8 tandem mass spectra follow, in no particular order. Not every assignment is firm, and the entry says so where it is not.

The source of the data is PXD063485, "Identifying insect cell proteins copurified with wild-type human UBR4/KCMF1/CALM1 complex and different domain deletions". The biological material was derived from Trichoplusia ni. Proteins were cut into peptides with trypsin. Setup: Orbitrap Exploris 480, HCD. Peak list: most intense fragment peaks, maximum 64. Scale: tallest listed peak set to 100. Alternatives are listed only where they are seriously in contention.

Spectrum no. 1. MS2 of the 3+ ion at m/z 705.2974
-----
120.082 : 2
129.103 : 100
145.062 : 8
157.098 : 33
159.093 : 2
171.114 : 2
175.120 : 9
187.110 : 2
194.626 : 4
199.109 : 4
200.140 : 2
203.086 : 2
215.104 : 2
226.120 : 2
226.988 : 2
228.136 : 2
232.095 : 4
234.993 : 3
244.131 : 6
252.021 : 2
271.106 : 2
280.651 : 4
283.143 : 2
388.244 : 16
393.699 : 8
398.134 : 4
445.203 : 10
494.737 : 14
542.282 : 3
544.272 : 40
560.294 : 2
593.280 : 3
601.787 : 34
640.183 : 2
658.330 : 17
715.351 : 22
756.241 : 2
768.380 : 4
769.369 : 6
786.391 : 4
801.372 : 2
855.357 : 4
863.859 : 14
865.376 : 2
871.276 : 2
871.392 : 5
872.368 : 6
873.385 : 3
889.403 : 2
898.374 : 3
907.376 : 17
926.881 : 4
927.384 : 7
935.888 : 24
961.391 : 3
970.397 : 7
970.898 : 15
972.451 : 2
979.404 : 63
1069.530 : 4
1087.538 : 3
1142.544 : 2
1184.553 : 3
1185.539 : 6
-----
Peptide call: GVSGS[+79.9663]C[+57.0215]NIDVVC[+57.0215]PEGDGRR, probability 0.30
Peak annotations:
-----
120.082 : 2 <unknown>
129.103 : 100 <a2>
145.062 : 8 <int SG>
157.098 : 33 <b2>
159.093 : 2 <unknown>
171.114 : 2 <unknown>
175.120 : 9 <y1>
187.110 : 2 <int VS>
194.626 : 4 <y3^2>
199.109 : 4 <unknown>
200.140 : 2 <int NI-28>
203.086 : 2 <unknown>
215.104 : 2 <int DV>
226.120 : 2 <b3-18>
226.988 : 2 <unknown>
228.136 : 2 <int NI>
232.095 : 4 <unknown>
234.993 : 3 <unknown>
244.131 : 6 <b3>
252.021 : 2 <unknown>
271.106 : 2 <unknown>
280.651 : 4 <y5^2>
283.143 : 2 <b4-18>
388.244 : 16 <y3>
393.699 : 8 <y7^2>
398.134 : 4 <unknown>
445.203 : 10 <unknown>
494.737 : 14 <unknown>
542.282 : 3 <y5-18>
544.272 : 40 <unknown>
560.294 : 2 <y5>
593.280 : 3 <unknown>
601.787 : 34 <unknown>
640.183 : 2 <unknown>
658.330 : 17 <unknown>
715.351 : 22 <unknown>
756.241 : 2 <unknown>
768.380 : 4 <y7-18>
769.369 : 6 <y7-17>
786.391 : 4 <y7>
801.372 : 2 <unknown>
855.357 : 4 <unknown>
863.859 : 14 <unknown>
865.376 : 2 <unknown>
871.276 : 2 <unknown>
871.392 : 5 <unknown>
872.368 : 6 <b9-98>
873.385 : 3 <unknown>
889.403 : 2 <unknown>
898.374 : 3 <y15-18^2>
907.376 : 17 <y15^2>
926.881 : 4 <y16-18^2>
927.384 : 7 <y16-17^2>
935.888 : 24 <y16^2>
961.391 : 3 <b18-18^2>
970.397 : 7 <b18^2>
970.898 : 15 <y17-17^2>
972.451 : 2 <unknown>
979.404 : 63 <y17^2>
1069.530 : 4 <unknown>
1087.538 : 3 <unknown>
1142.544 : 2 <unknown>
1184.553 : 3 <unknown>
1185.539 : 6 <unknown>
-----

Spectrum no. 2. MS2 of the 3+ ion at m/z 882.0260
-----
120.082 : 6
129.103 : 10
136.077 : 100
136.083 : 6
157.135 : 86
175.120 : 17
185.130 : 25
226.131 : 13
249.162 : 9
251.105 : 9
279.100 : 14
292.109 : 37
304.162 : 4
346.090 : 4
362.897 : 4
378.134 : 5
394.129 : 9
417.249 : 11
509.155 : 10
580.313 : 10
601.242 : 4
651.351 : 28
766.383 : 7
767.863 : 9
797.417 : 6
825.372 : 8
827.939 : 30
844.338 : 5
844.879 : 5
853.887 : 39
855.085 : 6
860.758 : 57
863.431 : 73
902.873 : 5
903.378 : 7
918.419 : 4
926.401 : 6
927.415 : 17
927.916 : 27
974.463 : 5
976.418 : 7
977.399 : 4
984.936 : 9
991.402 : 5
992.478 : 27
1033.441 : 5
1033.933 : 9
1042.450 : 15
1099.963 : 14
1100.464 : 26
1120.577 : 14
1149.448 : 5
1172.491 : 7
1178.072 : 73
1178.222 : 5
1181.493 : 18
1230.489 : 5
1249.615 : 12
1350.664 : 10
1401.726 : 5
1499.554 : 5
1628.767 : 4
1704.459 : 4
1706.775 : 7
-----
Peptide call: ALYDDDFGDS[+79.9663]DTEKEPDAYLER, probability 0.95
Calculated monoisotopic mass: 2643.0538 Da; Bonds covered: 15 of 21; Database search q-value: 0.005; Protein match: FACT complex subunit SSRP1 (LOC113501845, A0A7E5WEV0); Residues whose order the peaks leave open: A1-L2, Y3-D5, G8-D11
Peak annotations:
-----
120.082 : 6 <Imm-F>
129.103 : 10 <unknown>
136.077 : 100 <Imm-Y>
136.083 : 6 <unknown>
157.135 : 86 <a2>
175.120 : 17 <y1>
185.130 : 25 <b2>
226.131 : 13 <unknown>
249.162 : 9 <unknown>
251.105 : 9 <int YD-28>
279.100 : 14 <int YD>
292.109 : 37 <unknown>
304.162 : 4 <y2>
346.090 : 4 <int DDD>
362.897 : 4 <unknown>
378.134 : 5 <int DDF>
394.129 : 9 <int YDD>
417.249 : 11 <y3>
509.155 : 10 <int YDDD>
580.313 : 10 <y4>
601.242 : 4 <unknown>
651.351 : 28 <y5>
766.383 : 7 <y6>
767.863 : 9 <y13-98^2>
797.417 : 6 <unknown>
825.372 : 8 <y14-98^2>
827.939 : 30 <unknown>
844.338 : 5 <unknown>
844.879 : 5 <unknown>
853.887 : 39 <y15-98^2>
855.085 : 6 <unknown>
860.758 : 57 <unknown>
863.431 : 73 <y7>
902.873 : 5 <y15^2>
903.378 : 7 <y15^2 13C>
918.419 : 4 <unknown>
926.401 : 6 <unknown>
927.415 : 17 <y16-98^2>
927.916 : 27 <y16-98^2 13C>
974.463 : 5 <y8-18>
976.418 : 7 <y16^2>
977.399 : 4 <unknown>
984.936 : 9 <y17-98^2>
991.402 : 5 <unknown>
992.478 : 27 <y8>
1033.441 : 5 <unknown>
1033.933 : 9 <y17^2>
1042.450 : 15 <y18-98^2>
1099.963 : 14 <y19-98^2>
1100.464 : 26 <y19-98^2 13C>
1120.577 : 14 <y9>
1149.448 : 5 <unknown>
1172.491 : 7 <unknown>
1178.072 : 73 <unknown>
1178.222 : 5 <unknown>
1181.493 : 18 <y20-98^2>
1230.489 : 5 <y20^2>
1249.615 : 12 <y10>
1350.664 : 10 <y11>
1401.726 : 5 <unknown>
1499.554 : 5 <unknown>
1628.767 : 4 <unknown>
1704.459 : 4 <unknown>
1706.775 : 7 <y15-98>
-----

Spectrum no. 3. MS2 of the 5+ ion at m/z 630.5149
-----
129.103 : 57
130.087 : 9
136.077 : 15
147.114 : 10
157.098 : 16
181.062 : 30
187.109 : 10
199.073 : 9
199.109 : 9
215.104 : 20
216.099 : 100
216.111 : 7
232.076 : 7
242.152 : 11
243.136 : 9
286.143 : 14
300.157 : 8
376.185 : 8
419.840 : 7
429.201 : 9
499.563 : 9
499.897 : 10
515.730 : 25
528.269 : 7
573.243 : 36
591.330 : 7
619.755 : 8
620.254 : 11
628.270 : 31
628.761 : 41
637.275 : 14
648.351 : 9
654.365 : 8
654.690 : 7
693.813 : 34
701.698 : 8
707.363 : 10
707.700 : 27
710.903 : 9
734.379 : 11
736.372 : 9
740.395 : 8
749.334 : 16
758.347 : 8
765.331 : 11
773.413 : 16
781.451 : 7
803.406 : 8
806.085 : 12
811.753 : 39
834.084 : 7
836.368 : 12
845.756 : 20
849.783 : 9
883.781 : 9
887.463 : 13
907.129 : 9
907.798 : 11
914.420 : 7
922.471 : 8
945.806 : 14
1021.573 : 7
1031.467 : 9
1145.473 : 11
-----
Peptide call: SQVDALEVTHKLEALQIQN[+0.9840]GHAHHDNDK, probability 0.90
Calculated monoisotopic mass: 3147.5334 Da; Bonds covered: 13 of 27; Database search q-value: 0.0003; Protein match: Uncharacterized abhydrolase domain-containing protein DDB_G0269086-like (LOC113499605, A0A7E5W617); Residues whose order the peaks leave open: S1-Q2, V3-D4, A5-L6, E7-L12, E13-Q16, G20-H21, H24-D25, N26-D27
Peak annotations:
-----
129.103 : 57 <y1-18>
130.087 : 9 <y1-17>
136.077 : 15 <unknown>
147.114 : 10 <y1>
157.098 : 16 <unknown>
181.062 : 30 <unknown>
187.109 : 10 <int VD-28>
199.073 : 9 <b2-17>
199.109 : 9 <unknown>
215.104 : 20 <int VD>
216.099 : 100 <b2>
216.111 : 7 <unknown>
232.076 : 7 <unknown>
242.152 : 11 <int LQ>
243.136 : 9 <int LE>
286.143 : 14 <int VDA>
300.157 : 8 <int DAL>
376.185 : 8 <y3>
419.840 : 7 <unknown>
429.201 : 9 <int DALE>
499.563 : 9 <unknown>
499.897 : 10 <unknown>
515.730 : 25 <y9^2>
528.269 : 7 <unknown>
573.243 : 36 <y10^2>
591.330 : 7 <unknown>
619.755 : 8 <unknown>
620.254 : 11 <unknown>
628.270 : 31 <y5>
628.761 : 41 <y11-17^2>
637.275 : 14 <y11^2>
648.351 : 9 <unknown>
654.365 : 8 <unknown>
654.690 : 7 <unknown>
693.813 : 34 <y12^2>
701.698 : 8 <unknown>
707.363 : 10 <unknown>
707.700 : 27 <unknown>
710.903 : 9 <unknown>
734.379 : 11 <unknown>
736.372 : 9 <unknown>
740.395 : 8 <unknown>
749.334 : 16 <y13-17^2>
758.347 : 8 <unknown>
765.331 : 11 <y6>
773.413 : 16 <unknown>
781.451 : 7 <unknown>
803.406 : 8 <unknown>
806.085 : 12 <unknown>
811.753 : 39 <unknown>
834.084 : 7 <unknown>
836.368 : 12 <y7>
845.756 : 20 <y22^3>
849.783 : 9 <unknown>
883.781 : 9 <unknown>
887.463 : 13 <unknown>
907.129 : 9 <y24^3>
907.798 : 11 <unknown>
914.420 : 7 <y16^2>
922.471 : 8 <unknown>
945.806 : 14 <unknown>
1021.573 : 7 <unknown>
1031.467 : 9 <unknown>
1145.473 : 11 <y10>
-----

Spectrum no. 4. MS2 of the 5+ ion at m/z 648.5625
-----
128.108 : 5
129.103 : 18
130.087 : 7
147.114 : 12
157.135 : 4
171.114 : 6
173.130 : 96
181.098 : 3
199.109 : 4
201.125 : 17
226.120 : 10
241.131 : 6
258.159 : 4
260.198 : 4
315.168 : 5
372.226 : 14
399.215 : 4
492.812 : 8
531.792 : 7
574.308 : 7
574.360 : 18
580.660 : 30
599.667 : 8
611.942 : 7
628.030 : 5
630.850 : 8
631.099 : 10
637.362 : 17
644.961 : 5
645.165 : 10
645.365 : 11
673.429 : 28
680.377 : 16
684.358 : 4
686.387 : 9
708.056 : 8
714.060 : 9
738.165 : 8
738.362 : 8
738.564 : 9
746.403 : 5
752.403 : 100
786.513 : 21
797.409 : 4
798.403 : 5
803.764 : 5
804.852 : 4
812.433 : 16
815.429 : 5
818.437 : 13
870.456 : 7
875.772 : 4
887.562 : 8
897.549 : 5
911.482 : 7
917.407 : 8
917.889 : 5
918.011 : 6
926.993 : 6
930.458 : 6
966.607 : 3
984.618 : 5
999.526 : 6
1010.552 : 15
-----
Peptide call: TRPPERVPEPVRPIN[+0.9840]GIETDPTLVSNLLK, probability 0.85
Calculated monoisotopic mass: 3237.7721 Da; Bonds covered: 14 of 28; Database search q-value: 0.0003; Protein match: Cyclin-T-like (LOC113504303, A0A7E5WQB7); Residues whose order the peaks leave open: T1-R2, P3-E9, P10-N15, S25-L27
Peak annotations:
-----
128.108 : 5 <unknown>
129.103 : 18 <y1-18>
130.087 : 7 <y1-17>
147.114 : 12 <y1>
157.135 : 4 <unknown>
171.114 : 6 <int GI>
173.130 : 96 <unknown>
181.098 : 3 <int PT-18>
199.109 : 4 <int PT>
201.125 : 17 <unknown>
226.120 : 10 <unknown>
241.131 : 6 <b2-17>
258.159 : 4 <b2>
260.198 : 4 <y2>
315.168 : 5 <int SNL>
372.226 : 14 <unknown>
399.215 : 4 <unknown>
492.812 : 8 <y9^2>
531.792 : 7 <b9^2>
574.308 : 7 <unknown>
574.360 : 18 <y5>
580.660 : 30 <b15^3>
599.667 : 8 <b16^3>
611.942 : 7 <unknown>
628.030 : 5 <unknown>
630.850 : 8 <unknown>
631.099 : 10 <unknown>
637.362 : 17 <b17^3>
644.961 : 5 <precursor-18^5>
645.165 : 10 <precursor-17^5>
645.365 : 11 <precursor-17^5 13C>
673.429 : 28 <y6>
680.377 : 16 <b18^3>
684.358 : 4 <unknown>
686.387 : 9 <unknown>
708.056 : 8 <unknown>
714.060 : 9 <b19^3>
738.165 : 8 <unknown>
738.362 : 8 <unknown>
738.564 : 9 <unknown>
746.403 : 5 <unknown>
752.403 : 100 <b20^3>
786.513 : 21 <y7>
797.409 : 4 <unknown>
798.403 : 5 <unknown>
803.764 : 5 <unknown>
804.852 : 4 <unknown>
812.433 : 16 <unknown>
815.429 : 5 <unknown>
818.437 : 13 <b22^3>
870.456 : 7 <unknown>
875.772 : 4 <unknown>
887.562 : 8 <y8>
897.549 : 5 <unknown>
911.482 : 7 <unknown>
917.407 : 8 <unknown>
917.889 : 5 <unknown>
918.011 : 6 <unknown>
926.993 : 6 <unknown>
930.458 : 6 <unknown>
966.607 : 3 <y9-18>
984.618 : 5 <y9>
999.526 : 6 <unknown>
1010.552 : 15 <unknown>
-----

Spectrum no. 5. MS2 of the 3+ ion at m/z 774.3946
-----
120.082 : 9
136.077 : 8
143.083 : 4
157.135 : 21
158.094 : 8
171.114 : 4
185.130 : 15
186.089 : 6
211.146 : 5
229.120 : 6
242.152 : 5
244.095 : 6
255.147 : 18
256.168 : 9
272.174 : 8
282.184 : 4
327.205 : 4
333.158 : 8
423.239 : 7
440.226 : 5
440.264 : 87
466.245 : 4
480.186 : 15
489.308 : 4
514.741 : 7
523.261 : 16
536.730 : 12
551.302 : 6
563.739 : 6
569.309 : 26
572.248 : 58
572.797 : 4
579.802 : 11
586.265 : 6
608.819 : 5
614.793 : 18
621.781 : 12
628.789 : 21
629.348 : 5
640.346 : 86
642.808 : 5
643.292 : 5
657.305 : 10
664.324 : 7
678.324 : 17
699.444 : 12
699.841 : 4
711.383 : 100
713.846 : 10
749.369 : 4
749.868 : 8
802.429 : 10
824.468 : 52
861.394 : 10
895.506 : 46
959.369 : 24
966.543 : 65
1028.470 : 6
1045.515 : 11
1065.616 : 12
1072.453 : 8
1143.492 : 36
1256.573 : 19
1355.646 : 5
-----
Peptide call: ALPHSNS[+79.9663]LQDLVAALAAEPAPR, probability 0.55; or ALPHS[+79.9663]NSLQDLVAALAAEPAPR, probability 0.40
The site of the modification is ambiguous.
Peak annotations, taking the likeliest candidate:
-----
120.082 : 9 <unknown>
136.077 : 8 <unknown>
143.083 : 4 <int AA>
157.135 : 21 <a2>
158.094 : 8 <y1-17>
171.114 : 4 <int VA>
185.130 : 15 <b2>
186.089 : 6 <unknown>
211.146 : 5 <int LP>
229.120 : 6 <int DL>
242.152 : 5 <int LQ>
244.095 : 6 <int QD>
255.147 : 18 <y2-17>
256.168 : 9 <int AAL>
272.174 : 8 <y2>
282.184 : 4 <b3>
327.205 : 4 <int AALA>
333.158 : 8 <unknown>
423.239 : 7 <y4-17>
440.226 : 5 <unknown>
440.264 : 87 <y4>
466.245 : 4 <unknown>
480.186 : 15 <unknown>
489.308 : 4 <unknown>
514.741 : 7 <b9^2>
523.261 : 16 <b10-98^2>
536.730 : 12 <unknown>
551.302 : 6 <y5-18>
563.739 : 6 <b10-17^2>
569.309 : 26 <y5>
572.248 : 58 <b10^2>
572.797 : 4 <unknown>
579.802 : 11 <b11-98^2>
586.265 : 6 <unknown>
608.819 : 5 <unknown>
614.793 : 18 <unknown>
621.781 : 12 <unknown>
628.789 : 21 <b11^2>
629.348 : 5 <unknown>
640.346 : 86 <y6>
642.808 : 5 <unknown>
643.292 : 5 <unknown>
657.305 : 10 <unknown>
664.324 : 7 <unknown>
678.324 : 17 <b12^2>
699.444 : 12 <unknown>
699.841 : 4 <unknown>
711.383 : 100 <y7>
713.846 : 10 <b13^2>
749.369 : 4 <b14^2>
749.868 : 8 <unknown>
802.429 : 10 <b8-98>
824.468 : 52 <y8>
861.394 : 10 <unknown>
895.506 : 46 <y9>
959.369 : 24 <unknown>
966.543 : 65 <y10>
1028.470 : 6 <b9>
1045.515 : 11 <b10-98>
1065.616 : 12 <y11>
1072.453 : 8 <unknown>
1143.492 : 36 <b10>
1256.573 : 19 <b11>
1355.646 : 5 <b12>
-----

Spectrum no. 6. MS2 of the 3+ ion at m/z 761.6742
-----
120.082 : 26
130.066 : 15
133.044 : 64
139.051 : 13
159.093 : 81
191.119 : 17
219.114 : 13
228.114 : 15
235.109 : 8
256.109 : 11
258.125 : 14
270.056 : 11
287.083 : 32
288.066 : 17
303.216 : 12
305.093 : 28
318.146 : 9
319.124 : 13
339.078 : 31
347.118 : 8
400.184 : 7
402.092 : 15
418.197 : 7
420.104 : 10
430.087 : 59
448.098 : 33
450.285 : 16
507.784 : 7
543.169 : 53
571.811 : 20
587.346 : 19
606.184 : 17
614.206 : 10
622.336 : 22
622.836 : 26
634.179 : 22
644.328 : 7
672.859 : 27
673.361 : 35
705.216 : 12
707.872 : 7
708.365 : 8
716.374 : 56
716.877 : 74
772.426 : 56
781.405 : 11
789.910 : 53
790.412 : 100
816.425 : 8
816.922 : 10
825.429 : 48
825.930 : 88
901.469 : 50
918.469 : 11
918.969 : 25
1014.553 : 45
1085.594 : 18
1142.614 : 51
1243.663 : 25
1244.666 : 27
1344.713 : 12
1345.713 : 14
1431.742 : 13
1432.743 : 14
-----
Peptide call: C[+39.9949]GSC[+57.0215]WAFSTTGALEGQHFRK, probability 0.70
Peak annotations:
-----
120.082 : 26 <Imm-F>
130.066 : 15 <unknown>
133.044 : 64 <Imm-C(cam)>
139.051 : 13 <unknown>
159.093 : 81 <Imm-W>
191.119 : 17 <int AF-28>
219.114 : 13 <int AF>
228.114 : 15 <unknown>
235.109 : 8 <int FS>
256.109 : 11 <unknown>
258.125 : 14 <int WA>
270.056 : 11 <b3-18>
287.083 : 32 <int GSC[+57.0215]-18>
288.066 : 17 <b3>
303.216 : 12 <y2>
305.093 : 28 <int GSC[+57.0215]>
318.146 : 9 <unknown>
319.124 : 13 <int C[+57.0215]W-28>
339.078 : 31 <unknown>
347.118 : 8 <int C[+57.0215]W>
400.184 : 7 <unknown>
402.092 : 15 <unknown>
418.197 : 7 <unknown>
420.104 : 10 <a4>
430.087 : 59 <b4-18>
448.098 : 33 <b4>
450.285 : 16 <y3>
507.784 : 7 <y8^2>
543.169 : 53 <unknown>
571.811 : 20 <y10^2>
587.346 : 19 <y4>
606.184 : 17 <a5>
614.206 : 10 <unknown>
622.336 : 22 <y11^2>
622.836 : 26 <y11^2 13C>
634.179 : 22 <b5>
644.328 : 7 <unknown>
672.859 : 27 <y12^2>
673.361 : 35 <y12^2 13C>
705.216 : 12 <b6>
707.872 : 7 <unknown>
708.365 : 8 <unknown>
716.374 : 56 <y13^2>
716.877 : 74 <y13^2 13C>
772.426 : 56 <y6>
781.405 : 11 <unknown>
789.910 : 53 <y14^2>
790.412 : 100 <y14^2 13C>
816.425 : 8 <y15-18^2>
816.922 : 10 <y15-17^2>
825.429 : 48 <y15^2>
825.930 : 88 <y15^2 13C>
901.469 : 50 <y7>
918.469 : 11 <y16^2>
918.969 : 25 <unknown>
1014.553 : 45 <y8>
1085.594 : 18 <y9>
1142.614 : 51 <y10>
1243.663 : 25 <y11>
1244.666 : 27 <y11 13C>
1344.713 : 12 <y12>
1345.713 : 14 <y12 13C>
1431.742 : 13 <y13>
1432.743 : 14 <y13 13C>
-----

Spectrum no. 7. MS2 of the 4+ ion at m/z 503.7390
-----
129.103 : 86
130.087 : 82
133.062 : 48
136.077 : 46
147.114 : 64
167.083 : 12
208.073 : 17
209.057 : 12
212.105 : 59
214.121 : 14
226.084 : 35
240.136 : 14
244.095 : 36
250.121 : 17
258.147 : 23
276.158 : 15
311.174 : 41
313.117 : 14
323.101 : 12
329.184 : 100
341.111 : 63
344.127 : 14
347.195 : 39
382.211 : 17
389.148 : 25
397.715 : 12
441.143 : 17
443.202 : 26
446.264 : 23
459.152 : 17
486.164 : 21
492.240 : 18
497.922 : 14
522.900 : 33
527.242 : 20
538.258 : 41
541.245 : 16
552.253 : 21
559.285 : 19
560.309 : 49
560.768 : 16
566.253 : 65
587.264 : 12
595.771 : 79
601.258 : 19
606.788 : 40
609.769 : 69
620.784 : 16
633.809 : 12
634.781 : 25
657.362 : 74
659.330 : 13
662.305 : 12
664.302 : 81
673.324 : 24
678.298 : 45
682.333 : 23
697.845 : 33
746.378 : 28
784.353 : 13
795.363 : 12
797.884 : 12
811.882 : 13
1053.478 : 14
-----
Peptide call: unassigned

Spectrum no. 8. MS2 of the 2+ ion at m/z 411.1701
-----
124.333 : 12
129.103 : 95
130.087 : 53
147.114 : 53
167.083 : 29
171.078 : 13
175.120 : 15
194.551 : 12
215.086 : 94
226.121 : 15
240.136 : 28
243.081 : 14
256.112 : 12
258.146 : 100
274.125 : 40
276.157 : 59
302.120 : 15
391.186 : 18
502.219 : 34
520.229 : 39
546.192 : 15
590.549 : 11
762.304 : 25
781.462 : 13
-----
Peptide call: ST[-18.0106]MEDEK, probability 0.60; or S[-18.0106]TMEDEK, probability 0.30
The site of the modification is ambiguous.
Peak annotations, taking the likeliest candidate:
-----
124.333 : 12 <unknown>
129.103 : 95 <y1-18>
130.087 : 53 <y1-17>
147.114 : 53 <y1>
167.083 : 29 <unknown>
171.078 : 13 <b2>
175.120 : 15 <unknown>
194.551 : 12 <unknown>
215.086 : 94 <int T[-18.0106]M>
226.121 : 15 <unknown>
240.136 : 28 <unknown>
243.081 : 14 <unknown>
256.112 : 12 <unknown>
258.146 : 100 <y2-18>
274.125 : 40 <a3>
276.157 : 59 <y2>
302.120 : 15 <b3>
391.186 : 18 <y3>
502.219 : 34 <y4-18>
520.229 : 39 <y4>
546.192 : 15 <b5>
590.549 : 11 <unknown>
762.304 : 25 <unknown>
781.462 : 13 <unknown>
-----